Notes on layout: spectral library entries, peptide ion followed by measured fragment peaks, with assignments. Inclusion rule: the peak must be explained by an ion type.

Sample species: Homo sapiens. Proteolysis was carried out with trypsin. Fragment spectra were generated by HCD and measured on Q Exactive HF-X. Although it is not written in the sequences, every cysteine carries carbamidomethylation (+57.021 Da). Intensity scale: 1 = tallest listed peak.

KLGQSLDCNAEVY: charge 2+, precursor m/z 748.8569
102.055	0.14 <immonium E>
133.043	0.06 <immonium C(cam)>
136.076	0.24 <immonium Y>
173.128	0.05 <internal-SL-CO>
182.081	0.63 <y(1)>
183.113	0.07 <internal-SL-H2O>
186.087	0.09 <internal-GQ>
201.088	0.20 <internal-AE>
201.123	0.17 <internal-SL>
229.118	0.09 <internal-LD>
242.186	0.06 <b(2)>
275.080	0.08 <internal-CN>
276.064	0.09 <internal-DC>
281.150	0.56 <y(2)>
299.170	0.05 <internal-LGQ>
315.129	0.07 <internal-NAE>
346.118	0.06 <internal-CNA>
390.106	0.06 <internal-DCN>
410.239	0.09 <b(4)-NH3>
427.265	0.10 <b(4)>
461.142	0.08 <internal-DCNA>
499.740	0.05 <b(9)-H2O^2>
500.232	0.10 <b(9)-NH3^2>
508.746	0.20 <b(9)^2>
514.303	0.06 <b(5)>
535.258	0.11 <b(10)-H2O^2>
535.751	0.15 <b(10)-NH3^2>
544.264	0.61 <b(10)^2>
599.778	0.09 <b(11)-H2O^2>
600.274	0.11 <b(11)-NH3^2>
608.782	0.06 <b(11)^2>
627.388	0.18 <b(6)>
742.411	0.28 <b(7)>
902.443	0.18 <b(8)>
999.460	0.08 <b(9)-NH3>
1016.476	0.29 <b(9)>
1059.521	0.05 <a(10)>
1087.521	0.34 <b(10)>
1188.567	0.11 <a(11)>
1198.543	0.10 <b(11)-H2O>
1199.530	0.12 <b(11)-NH3>
1216.565	1.00 <b(11)>
P(correct): 0.99

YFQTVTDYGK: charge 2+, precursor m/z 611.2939
101.071	0.12 <immonium Q>
120.081	0.46 <immonium F>
129.102	0.14 <y(1)-H2O>
130.086	0.05 <y(1)-NH3>
136.076	1.00 <immonium Y>
147.112	0.12 <y(1)>
173.128	0.04 <internal-TV-CO>
186.123	0.06 <y(2)-H2O>
201.124	0.05 <internal-TV>
204.134	0.16 <y(2)>
276.135	0.11 <internal-FQ>
283.144	0.86 <a(2)>
311.139	0.12 <b(2)>
367.198	0.31 <y(3)>
417.197	0.05 <internal-TVTD>
447.218	0.13 <y(8)-H2O^2>
482.226	0.14 <y(4)>
583.276	0.44 <y(5)>
682.339	0.13 <y(6)>
783.394	0.43 <y(7)>
893.435	0.07 <y(8)-H2O>
894.422	0.31 <y(8)-NH3>
911.449	0.21 <y(8)>
P(correct): 0.99

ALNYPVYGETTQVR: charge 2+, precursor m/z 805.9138
136.075	0.06 <immonium Y>
157.133	0.12 <a(2)>
169.133	0.07 <internal-PV-CO>
175.118	0.08 <y(1)>
185.129	0.22 <b(2)>
197.128	0.05 <internal-PV>
228.133	0.05 <internal-LN>
250.118	0.21 <internal-NY-CO>
278.115	0.04 <internal-NY>
299.171	0.44 <b(3)>
417.212	0.07 <internal-PVYG>
434.238	0.11 <a(4)>
462.232	0.06 <b(4)>
575.295	0.11 <y(10)^2>
604.339	0.04 <y(5)>
656.829	0.06 <y(11)^2>
790.407	0.20 <y(7)>
953.468	0.25 <y(8)>
1149.587	1.00 <y(10)>
1312.651	0.06 <y(11)>
P(correct): 0.99

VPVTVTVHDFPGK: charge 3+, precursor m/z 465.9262
110.071	0.22 <immonium H>
120.081	0.86 <immonium F>
129.102	0.69 <y(1)-H2O>
130.086	0.29 <y(1)-NH3>
147.114	0.28 <y(1)>
169.134	1.00 <a(2)>
173.129	0.43 <internal-VT-CO>
197.128	0.54 <b(2)>
201.123	0.39 <internal-VT>
298.174	0.20 <internal-PVT>
301.187	0.35 <y(3)>
338.182	0.24 <internal-TVH>
350.676	0.28 <y(6)^2>
432.904	0.47 <y(12)^3>
448.252	0.22 <y(4)>
450.730	0.19 <y(8)^2>
500.270	0.25 <y(9)^2>
550.789	0.53 <y(10)^2>
900.449	0.52 <y(8)>
P(correct): 0.99